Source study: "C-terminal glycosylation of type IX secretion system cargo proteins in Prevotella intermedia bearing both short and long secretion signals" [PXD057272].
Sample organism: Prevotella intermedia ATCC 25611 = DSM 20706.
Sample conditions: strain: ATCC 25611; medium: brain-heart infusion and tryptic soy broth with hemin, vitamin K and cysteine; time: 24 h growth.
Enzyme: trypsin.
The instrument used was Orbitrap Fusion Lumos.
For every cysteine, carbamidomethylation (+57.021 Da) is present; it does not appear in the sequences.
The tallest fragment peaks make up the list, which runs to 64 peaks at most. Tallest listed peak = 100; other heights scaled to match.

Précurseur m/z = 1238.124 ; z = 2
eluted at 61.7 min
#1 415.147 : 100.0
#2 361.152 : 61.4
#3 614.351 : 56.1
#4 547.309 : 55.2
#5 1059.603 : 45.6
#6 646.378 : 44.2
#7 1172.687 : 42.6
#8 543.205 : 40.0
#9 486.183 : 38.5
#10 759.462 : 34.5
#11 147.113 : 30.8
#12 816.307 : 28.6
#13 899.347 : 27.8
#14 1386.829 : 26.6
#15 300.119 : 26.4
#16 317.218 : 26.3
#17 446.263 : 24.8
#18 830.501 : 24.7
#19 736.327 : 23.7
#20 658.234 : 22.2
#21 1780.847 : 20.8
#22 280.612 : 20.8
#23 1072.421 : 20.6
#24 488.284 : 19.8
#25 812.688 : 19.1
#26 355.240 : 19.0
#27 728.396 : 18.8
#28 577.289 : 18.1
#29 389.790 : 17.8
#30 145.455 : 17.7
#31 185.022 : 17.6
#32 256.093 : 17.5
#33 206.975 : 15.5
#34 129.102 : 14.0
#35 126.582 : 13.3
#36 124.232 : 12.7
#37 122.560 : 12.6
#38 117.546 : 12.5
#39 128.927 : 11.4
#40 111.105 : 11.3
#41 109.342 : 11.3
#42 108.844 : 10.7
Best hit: [Delta:H(2)C(2)]-TGDDAGDGTTTATILTQAIVTEGLK, probability 0.90
Modified residues: an acetaldehyde adduct on the N-terminus
Calculated mass: 2474.2388 Da
Intensity explained: 58%
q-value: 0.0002
Precursor neutral mass: 2474.233 Da
Order not shown by the fragments: T1-D3, G8-T9, T10-A12, T13-I14, T16-Q17, G23-L24
Peak assignments:
y1	147.113
y3	317.218
y4	446.263
y5	547.309
y6	646.378
y7	759.462
y8	830.501
y10	1059.603
y11	1172.687
y13	1386.829
b3	300.119
b4	415.147
b5	486.183
b6	543.205
b7	658.234
b9	816.307
y1-H2O	129.102
b10-H2O	899.347